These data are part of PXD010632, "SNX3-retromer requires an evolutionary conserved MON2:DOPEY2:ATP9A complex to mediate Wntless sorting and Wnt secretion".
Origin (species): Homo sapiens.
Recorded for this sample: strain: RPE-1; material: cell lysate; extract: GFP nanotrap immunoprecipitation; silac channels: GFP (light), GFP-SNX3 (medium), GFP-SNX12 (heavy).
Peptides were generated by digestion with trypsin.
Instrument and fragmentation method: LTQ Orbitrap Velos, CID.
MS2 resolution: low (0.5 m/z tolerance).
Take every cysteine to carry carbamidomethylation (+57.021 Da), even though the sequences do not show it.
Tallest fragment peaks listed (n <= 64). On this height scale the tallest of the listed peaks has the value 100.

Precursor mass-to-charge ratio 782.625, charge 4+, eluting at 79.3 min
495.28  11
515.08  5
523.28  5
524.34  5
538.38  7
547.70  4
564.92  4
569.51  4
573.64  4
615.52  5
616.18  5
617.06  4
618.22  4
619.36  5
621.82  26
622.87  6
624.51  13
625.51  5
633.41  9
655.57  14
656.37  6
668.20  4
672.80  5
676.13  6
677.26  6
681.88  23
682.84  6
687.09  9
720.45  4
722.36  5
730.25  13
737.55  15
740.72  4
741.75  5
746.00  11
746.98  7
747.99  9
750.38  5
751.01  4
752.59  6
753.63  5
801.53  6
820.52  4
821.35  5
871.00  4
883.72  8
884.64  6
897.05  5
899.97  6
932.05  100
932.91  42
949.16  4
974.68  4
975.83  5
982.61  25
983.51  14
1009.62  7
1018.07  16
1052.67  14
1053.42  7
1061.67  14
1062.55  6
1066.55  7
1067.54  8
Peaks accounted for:
- 746.00: y14^2+
- 621.82: y17^3+ +PFQ
- 982.61: y18^2+ +T
- 655.57: y18^3+
- 1018.07: y19^2+ +A
- 1061.67: y20^2+ +S
- 722.36: b7
- 821.35: b8 +V
- 1052.67: y20-H2O^2+
- 633.41: b13^2+ or y12^2+
- 681.88: b14^2+ or y13^2+
- 932.05: y17^2+ or b18^2+
Top candidate: QHGVNVSVNASATPFQQPSGYGSHGYNTGR(+10.01) 90%
Calculated monoisotopic mass: 3126.4531 Da; Matched intensity: 42%; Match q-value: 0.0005; Protein match: Isoform 2 of Ubiquitin-associated protein 2-like (UBAP2L, Q14157-1); Organism: Homo sapiens; Observed mass: 3126.471 Da; Order not fixed by the main ion series: Q1-S7, N9-A10, P14-Q16, Q17-R30